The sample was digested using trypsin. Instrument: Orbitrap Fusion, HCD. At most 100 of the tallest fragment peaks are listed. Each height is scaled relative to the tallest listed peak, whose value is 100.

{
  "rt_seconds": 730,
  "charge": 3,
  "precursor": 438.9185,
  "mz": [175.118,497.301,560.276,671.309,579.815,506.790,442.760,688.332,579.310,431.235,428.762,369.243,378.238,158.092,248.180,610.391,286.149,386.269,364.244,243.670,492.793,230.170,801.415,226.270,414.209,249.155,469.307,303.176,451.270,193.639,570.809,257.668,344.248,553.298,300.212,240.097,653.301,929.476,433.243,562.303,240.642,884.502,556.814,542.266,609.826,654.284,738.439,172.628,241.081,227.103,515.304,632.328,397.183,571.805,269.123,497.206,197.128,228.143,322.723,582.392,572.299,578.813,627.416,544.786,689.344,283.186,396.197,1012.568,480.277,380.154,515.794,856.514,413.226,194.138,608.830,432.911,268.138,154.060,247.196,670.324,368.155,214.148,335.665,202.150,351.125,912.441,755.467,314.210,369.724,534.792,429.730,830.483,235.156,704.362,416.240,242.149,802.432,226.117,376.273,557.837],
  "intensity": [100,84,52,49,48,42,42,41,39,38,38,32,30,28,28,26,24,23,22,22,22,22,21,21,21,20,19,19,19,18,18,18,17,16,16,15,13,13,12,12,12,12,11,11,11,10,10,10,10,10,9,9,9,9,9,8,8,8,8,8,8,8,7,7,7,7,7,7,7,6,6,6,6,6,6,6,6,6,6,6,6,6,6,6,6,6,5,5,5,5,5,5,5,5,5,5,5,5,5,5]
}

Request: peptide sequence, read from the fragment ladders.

The precursor ion (m/z 438.9185, charge 3+) has a neutral mass of 1313.734 Da.

The y series is read from the C-terminus and starts from water plus a proton (19.018):
y1 175.118: +156.100 = R
y2 303.176: +128.058 = Q
y3 431.235: +128.059 = Q
y4 560.276: +129.041 = E
y5 688.332: +128.056 = Q
y6 801.415: +113.083 = L/I
y7 929.476: +128.061 = Q
Intact peptide (MH+) less the final y ion: 385.26 = R with the terminal +229.16

b-ion series, N-terminus onward, starting at 1.007 (a proton):
b1 386.269: +385.262 = R with the terminal +229.16
b3 627.416: +241.147 = a gap that fits L/I + Q (order open)
b4 755.467: +128.051 = Q
b5 884.502: +129.035 = E
b6 1012.568: +128.066 = Q
Mass difference, last b ion to MH+ minus H2O: 284.16 = a gap that fits Q + R (order open)

The spectrum matches [+229.1629]-RQLQEQQR, whose calculated mass is 1313.737 Da. Telling L from I takes more than these masses.

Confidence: 99%
Peak labels: 175.118: y1, 303.176: y2, 431.235: y3, 560.276: y4, 688.332: y5, 801.415: y6, 929.476: y7, 386.269: b1, 193.639: b1(2+), 257.668: b2(2+), 627.416: b3, 314.210: b3(2+), 755.467: b4, 378.238: b4(2+), 884.502: b5, 442.760: b5(2+), 1012.568: b6, 506.790: b6(2+), 158.092: y1-NH3, 286.149: y2-NH3, 413.226: y3-H2O, 414.209: y3-NH3, 542.266: y4-H2O, 670.324: y5-H2O, 671.309: y5-NH3, 335.665: y5-H2O(2+), 912.441: y7-NH3, 497.301: b2-NH3, 249.155: b2-NH3(2+), 610.391: b3-NH3, 738.439: b4-NH3, 369.724: b4-NH3(2+), 562.303: b7-NH3(2+), 856.514: a5, 432.911: precursor-H2O(3+), 433.243: precursor-NH3(3+), 242.149: int QL, 230.170: cleaved tag, 194.138: b1(2+) isotope